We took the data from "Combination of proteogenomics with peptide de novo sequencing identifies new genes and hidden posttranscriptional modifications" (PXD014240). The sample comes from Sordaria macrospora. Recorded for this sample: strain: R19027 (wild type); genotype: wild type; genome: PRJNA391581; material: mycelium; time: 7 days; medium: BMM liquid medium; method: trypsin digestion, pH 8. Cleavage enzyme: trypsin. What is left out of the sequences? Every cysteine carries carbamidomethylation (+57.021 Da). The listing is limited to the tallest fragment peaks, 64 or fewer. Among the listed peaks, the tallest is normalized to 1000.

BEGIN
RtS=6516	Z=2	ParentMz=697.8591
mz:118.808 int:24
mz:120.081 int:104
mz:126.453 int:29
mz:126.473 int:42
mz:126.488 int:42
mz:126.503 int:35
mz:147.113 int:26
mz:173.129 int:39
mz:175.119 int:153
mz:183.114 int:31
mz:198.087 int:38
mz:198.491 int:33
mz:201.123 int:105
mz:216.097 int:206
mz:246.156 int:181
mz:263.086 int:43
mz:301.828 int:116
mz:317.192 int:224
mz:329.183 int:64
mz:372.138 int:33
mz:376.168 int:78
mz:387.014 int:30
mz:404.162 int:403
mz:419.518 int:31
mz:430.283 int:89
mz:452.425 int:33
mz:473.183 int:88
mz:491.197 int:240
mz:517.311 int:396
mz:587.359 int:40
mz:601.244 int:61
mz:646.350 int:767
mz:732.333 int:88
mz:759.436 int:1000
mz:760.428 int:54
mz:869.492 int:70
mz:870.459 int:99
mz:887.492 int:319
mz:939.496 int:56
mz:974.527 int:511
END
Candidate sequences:
1. CFLSQLESLAAR (very strong)
Molecular formula: C60H99N17O19S | Bond coverage: 9 of 11 | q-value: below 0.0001 | Taxon: Sordaria macrospora | Measured neutral mass: 1393.704 Da | Residues whose order the peaks leave open: C1-L3
Ions assigned:
175.12  y1
246.16  y2
317.19  y3
430.28  y4
517.31  y5
646.35  y6
759.44  y7
887.49  y8
974.53  y9
869.49  y8-H2O
870.46  y8-NH3
732.33  b6-NH3
173.13  LS-CO internal
183.11  LS-H2O internal
198.09  SQ-H2O internal
201.12  LS internal
216.10  SQ internal
329.18  LSQ internal
120.08  imm F